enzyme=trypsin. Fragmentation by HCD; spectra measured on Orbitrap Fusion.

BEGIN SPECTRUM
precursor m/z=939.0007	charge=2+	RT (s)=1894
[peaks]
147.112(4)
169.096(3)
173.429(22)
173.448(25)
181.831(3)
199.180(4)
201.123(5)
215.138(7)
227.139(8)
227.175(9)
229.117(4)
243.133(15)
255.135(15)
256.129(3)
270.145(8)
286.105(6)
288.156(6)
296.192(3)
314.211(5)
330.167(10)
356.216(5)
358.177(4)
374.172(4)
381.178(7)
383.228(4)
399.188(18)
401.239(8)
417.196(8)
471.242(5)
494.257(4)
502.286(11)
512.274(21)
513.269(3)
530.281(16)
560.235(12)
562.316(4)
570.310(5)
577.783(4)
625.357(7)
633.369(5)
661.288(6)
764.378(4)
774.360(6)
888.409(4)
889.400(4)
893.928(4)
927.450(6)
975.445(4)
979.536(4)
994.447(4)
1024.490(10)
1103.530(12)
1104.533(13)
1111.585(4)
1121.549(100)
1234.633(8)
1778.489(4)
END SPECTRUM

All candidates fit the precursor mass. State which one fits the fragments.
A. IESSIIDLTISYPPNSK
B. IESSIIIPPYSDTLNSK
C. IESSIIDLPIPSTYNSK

IESSIIIPPYSDTLNSK, option B. How many b and y ions does each candidate match? 6 for A, 11 for B and 6 for C.

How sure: 0.99
Peak labels: y1 = 147.112 | internal II-CO = 199.180 | internal SI = 201.123 | a2 = 215.138 | internal II = 227.175 | b2 = 243.133 | internal SSI-H2O = 270.145 | internal SSI = 288.156 | b3 = 330.167 | internal PPY = 358.177 | b4-H2O = 399.188 | internal SSII = 401.239 | b4 = 417.196 | a5 = 502.286 | b5-H2O = 512.274 | b5 = 530.281 | internal PPYSD = 560.235 | y5 = 562.316 | b6-H2O = 625.357 | y7 = 764.378 | y8 = 927.450 | y9 = 1024.490 | y10-H2O = 1103.530 | y10-NH3 = 1104.533 | y10 = 1121.549 | y11 = 1234.633